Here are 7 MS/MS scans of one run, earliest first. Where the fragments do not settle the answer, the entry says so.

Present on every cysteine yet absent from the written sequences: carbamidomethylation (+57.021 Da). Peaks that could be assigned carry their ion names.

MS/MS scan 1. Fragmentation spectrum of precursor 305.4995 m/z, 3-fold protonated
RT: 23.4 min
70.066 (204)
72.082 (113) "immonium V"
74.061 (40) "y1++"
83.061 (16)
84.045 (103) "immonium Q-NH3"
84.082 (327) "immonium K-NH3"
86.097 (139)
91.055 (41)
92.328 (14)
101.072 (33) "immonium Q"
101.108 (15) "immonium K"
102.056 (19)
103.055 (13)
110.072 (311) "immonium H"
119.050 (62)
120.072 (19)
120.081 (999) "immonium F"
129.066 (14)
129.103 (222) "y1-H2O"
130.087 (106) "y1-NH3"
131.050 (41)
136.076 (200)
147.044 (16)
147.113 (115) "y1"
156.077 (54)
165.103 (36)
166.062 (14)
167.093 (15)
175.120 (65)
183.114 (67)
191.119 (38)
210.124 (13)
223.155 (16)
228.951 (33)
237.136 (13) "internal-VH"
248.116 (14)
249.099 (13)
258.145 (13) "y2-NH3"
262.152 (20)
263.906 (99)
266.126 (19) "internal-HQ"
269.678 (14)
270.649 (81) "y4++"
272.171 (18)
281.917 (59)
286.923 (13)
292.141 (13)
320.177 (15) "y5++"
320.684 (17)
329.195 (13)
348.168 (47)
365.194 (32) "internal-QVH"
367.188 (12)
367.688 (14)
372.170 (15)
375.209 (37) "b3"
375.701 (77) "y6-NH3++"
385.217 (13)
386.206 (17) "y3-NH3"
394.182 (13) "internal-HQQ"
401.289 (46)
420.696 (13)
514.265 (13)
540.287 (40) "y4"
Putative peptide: FQVHQQK
How sure: tentative
Alternative assignments: -
Measured neutral mass: 913.477 Da

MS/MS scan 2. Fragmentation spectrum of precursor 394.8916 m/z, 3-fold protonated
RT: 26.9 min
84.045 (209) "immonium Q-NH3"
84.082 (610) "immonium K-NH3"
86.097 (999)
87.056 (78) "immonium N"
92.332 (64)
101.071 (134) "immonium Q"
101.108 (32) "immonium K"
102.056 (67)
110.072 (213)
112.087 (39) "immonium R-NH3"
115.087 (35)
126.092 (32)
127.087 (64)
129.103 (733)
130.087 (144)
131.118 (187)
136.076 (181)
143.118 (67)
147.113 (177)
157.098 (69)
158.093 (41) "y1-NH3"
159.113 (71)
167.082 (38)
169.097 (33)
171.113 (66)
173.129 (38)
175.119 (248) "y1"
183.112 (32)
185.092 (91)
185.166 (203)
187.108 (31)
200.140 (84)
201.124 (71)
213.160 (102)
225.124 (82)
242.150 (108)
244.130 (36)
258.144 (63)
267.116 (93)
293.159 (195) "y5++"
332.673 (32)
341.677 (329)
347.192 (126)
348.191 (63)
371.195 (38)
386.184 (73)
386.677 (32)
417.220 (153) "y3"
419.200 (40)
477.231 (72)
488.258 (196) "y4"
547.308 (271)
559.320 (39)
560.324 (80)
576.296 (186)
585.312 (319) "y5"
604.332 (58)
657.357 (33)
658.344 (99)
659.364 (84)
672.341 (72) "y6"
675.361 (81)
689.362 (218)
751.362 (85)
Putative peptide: VKPSVSPANQR
How sure: fairly confident
Alternative assignments: -
Modifications: none | Share of listed intensity explained: 27% | Bond coverage: 5 of 10 | Measured neutral mass: 1181.653 Da

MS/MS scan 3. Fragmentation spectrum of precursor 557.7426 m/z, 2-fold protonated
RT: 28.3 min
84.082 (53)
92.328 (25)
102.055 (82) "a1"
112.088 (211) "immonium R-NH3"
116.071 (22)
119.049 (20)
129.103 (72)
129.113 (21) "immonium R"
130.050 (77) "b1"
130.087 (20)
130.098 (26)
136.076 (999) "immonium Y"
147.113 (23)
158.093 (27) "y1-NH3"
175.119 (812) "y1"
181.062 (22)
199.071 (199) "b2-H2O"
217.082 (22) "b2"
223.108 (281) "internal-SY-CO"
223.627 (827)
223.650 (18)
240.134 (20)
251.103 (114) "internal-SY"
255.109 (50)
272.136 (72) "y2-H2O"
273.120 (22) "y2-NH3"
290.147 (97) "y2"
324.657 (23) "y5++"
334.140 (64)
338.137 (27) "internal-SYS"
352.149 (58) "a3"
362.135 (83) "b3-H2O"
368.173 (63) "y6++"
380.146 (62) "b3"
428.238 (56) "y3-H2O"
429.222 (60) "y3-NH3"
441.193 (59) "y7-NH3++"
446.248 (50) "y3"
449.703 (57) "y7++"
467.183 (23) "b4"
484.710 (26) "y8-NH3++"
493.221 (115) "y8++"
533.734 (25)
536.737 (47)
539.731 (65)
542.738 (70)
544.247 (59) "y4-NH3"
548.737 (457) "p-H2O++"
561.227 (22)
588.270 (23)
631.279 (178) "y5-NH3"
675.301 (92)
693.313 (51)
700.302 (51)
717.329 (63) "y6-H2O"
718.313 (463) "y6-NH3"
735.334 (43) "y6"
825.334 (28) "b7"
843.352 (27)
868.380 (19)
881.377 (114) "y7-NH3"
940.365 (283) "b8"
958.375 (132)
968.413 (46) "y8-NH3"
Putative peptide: [Acetyl]-SSYSSDRDR
How sure: confident
Alternative assignments: -
Modifications: acetylation on the N-terminus | Share of listed intensity explained: 75% | Bond coverage: 7 of 8 | Measured neutral mass: 1113.471 Da

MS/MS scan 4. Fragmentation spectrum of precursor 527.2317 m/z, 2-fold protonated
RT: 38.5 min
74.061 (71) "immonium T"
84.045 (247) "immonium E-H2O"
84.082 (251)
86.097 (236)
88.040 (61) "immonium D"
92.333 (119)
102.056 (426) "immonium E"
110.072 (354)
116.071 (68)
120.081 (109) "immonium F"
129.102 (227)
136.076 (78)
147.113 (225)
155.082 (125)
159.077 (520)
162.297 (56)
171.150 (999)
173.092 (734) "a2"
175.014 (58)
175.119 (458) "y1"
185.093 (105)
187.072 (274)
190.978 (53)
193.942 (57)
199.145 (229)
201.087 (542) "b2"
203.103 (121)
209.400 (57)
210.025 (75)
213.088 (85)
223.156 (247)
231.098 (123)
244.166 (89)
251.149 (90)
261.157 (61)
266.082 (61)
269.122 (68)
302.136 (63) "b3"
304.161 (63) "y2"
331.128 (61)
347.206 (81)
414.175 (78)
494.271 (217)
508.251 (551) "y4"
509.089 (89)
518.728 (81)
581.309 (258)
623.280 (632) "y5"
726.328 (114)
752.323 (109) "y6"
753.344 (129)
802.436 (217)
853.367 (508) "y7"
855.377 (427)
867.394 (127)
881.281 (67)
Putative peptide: AETEDGFER
How sure: confident
Alternative assignments: -
Modifications: none | Share of listed intensity explained: 39% | Bond coverage: 6 of 8 | Measured neutral mass: 1052.449 Da

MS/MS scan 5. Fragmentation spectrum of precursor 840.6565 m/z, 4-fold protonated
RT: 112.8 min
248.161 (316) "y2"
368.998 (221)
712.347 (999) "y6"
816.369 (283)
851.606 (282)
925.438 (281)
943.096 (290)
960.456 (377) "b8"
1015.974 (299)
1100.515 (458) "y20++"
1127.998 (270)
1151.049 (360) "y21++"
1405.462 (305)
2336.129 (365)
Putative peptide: TFPNHYSIVTGLYEESHGIVANSMYDSVTK
How sure: tentative
Alternative assignments: -
Measured neutral mass: 3358.597 Da

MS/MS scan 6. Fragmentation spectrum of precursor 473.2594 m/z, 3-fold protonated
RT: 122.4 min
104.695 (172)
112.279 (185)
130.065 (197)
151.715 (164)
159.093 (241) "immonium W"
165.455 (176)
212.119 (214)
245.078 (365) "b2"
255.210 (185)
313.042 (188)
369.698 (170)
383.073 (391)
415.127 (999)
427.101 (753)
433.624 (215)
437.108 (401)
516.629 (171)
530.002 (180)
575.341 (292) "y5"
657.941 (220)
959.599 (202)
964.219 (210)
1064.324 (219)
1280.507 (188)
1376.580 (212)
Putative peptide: DEVITWVDTIVK
How sure: tentative
Alternative assignments: -
Measured neutral mass: 1416.756 Da

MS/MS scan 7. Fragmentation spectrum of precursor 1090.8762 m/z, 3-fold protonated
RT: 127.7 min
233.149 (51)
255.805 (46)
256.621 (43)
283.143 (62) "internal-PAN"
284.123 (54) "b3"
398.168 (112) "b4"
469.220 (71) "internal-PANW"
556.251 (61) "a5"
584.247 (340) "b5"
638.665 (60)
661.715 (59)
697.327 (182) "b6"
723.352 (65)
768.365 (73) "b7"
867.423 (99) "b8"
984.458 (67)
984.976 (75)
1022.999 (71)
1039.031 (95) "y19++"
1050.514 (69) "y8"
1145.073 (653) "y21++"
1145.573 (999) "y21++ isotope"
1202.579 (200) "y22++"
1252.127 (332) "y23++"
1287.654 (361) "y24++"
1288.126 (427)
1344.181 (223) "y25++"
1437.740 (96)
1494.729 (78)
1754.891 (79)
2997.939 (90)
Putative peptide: DPANWLAVDPDSGQITAAGILDREDEQFVK
How sure: fairly confident
Alternative assignments: -
Modifications: none | Share of listed intensity explained: 75% | Bond coverage: 9 of 29 | Measured neutral mass: 3269.607 Da

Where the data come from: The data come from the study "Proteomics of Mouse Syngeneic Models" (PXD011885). The sample was prepared from Mus musculus. Protein cleavage by trypsin. The spectra come from Q Exactive, and fragmentation was by HCD.